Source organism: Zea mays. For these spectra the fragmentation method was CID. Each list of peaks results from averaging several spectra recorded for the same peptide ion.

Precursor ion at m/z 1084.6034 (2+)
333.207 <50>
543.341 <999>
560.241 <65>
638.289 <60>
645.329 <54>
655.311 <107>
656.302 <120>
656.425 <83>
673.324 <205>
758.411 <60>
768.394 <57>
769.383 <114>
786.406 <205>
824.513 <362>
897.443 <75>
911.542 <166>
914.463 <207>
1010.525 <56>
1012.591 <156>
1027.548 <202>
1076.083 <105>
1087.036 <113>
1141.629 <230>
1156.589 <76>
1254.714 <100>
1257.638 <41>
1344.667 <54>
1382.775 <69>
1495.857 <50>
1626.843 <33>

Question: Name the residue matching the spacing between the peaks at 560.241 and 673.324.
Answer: The interval measures 113.083 and matches leucine or isoleucine (L/I), residue mass 113.084.

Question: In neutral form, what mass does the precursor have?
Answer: Computed: 2167.192 Da. Method: (m/z − 1.00728) × 2.

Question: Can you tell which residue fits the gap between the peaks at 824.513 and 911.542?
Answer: The difference is 87.029, which corresponds to serine (S), residue mass 87.032.

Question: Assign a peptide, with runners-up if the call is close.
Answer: {"LGGMNSLLQIETSPAIPLVSK": "firm, 99%"}

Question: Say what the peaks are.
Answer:
543.341,y5
824.513,y8
1141.629,y11
914.463,b9
786.406,b8
673.324,b7
1027.548,b10
911.542,y9
1012.591,y10
656.302,b7-NH3
769.383,b8-NH3
655.311,b7-H2O
1076.083,parent-NH3^2+
1254.714,y12
656.425,y6
1156.589,b11
897.443,b9-NH3
1382.775,y13
560.241,b6
758.411,a8
768.394,b8-H2O
1010.525,b10-NH3
1344.667,b13
645.329,a7
333.207,y3
1495.857,y14
1257.638,b12

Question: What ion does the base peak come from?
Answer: The identity of the m/z 543.341 peak is y5: the last 5 residues (PLVSK), charge 1+.